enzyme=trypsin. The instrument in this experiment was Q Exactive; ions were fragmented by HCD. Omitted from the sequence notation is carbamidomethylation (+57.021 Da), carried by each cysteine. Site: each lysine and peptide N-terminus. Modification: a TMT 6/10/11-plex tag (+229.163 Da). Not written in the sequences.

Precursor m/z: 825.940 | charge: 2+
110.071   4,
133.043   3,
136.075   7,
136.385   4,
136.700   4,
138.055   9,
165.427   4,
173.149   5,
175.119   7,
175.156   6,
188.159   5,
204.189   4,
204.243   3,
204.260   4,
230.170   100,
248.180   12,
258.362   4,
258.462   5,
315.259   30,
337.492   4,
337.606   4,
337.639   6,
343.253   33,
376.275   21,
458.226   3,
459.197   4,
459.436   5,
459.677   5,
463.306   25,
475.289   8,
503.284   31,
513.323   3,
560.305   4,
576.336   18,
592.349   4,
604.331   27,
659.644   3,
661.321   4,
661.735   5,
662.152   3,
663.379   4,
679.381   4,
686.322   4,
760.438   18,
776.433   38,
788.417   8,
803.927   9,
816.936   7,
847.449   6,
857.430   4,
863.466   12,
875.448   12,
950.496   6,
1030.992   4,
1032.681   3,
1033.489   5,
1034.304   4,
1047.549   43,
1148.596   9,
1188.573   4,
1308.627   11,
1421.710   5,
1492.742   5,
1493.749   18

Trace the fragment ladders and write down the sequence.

The 2+ precursor at m/z 825.940 corresponds to a neutral mass of 1649.865 Da.

y series, C-terminal end first, starting from the mass of water plus a proton (19.018):
y1 376.275: +357.257 = K(+229.16)
y2 463.306: +87.031 = S
y3 592.349: +129.043 = E
y4 679.381: +87.032 = S
y5 776.433: +97.052 = P
y6 863.466: +87.033 = S
y7 950.496: +87.030 = S
y8 1047.549: +97.053 = P
y9 1148.596: +101.047 = T
y10 1308.627: +160.031 = C(+57.02)
Gap from the last y ion to MH+: 342.25 = L/I with the terminal +229.16

b series, N-terminal end first, starting from the mass of a proton (1.007):
b1 343.253: +342.246 = L/I with the terminal +229.16
b2 503.284: +160.031 = C(+57.02)
b3 604.331: +101.047 = T
b5 788.417: +184.086 = tentatively P + S, order unknown
b6 875.448: +87.031 = S
b(n) 1188.573: +313.125 = residues left unassigned
MH+ minus water minus the last b ion: 444.29 = tentatively K(+229.16) + S, order unknown

The peptide that matches is ICTPSSPSESK, with a calculated mass of 1649.870 Da. Note that the steps do not separate L from I.

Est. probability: 0.99
Assigned peaks: 133.043: imm. C(cam) | 230.170: whole tag | 315.259: a(1) | 343.253: b(1) | 376.275: y(1) | 463.306: y(2) | 475.289: a(2) | 503.284: b(2) | 576.336: a(3) | 592.349: y(3) | 604.331: b(3) | 679.381: y(4) | 776.433: y(5) | 788.417: b(5) | 816.936: precursor-18^2+ | 847.449: a(6) | 857.430: b(6)-18 | 863.466: y(6) | 875.448: b(6) | 950.496: y(7) | 1047.549: y(8) | 1148.596: y(9) | 1188.573: b(9) | 1308.627: y(10)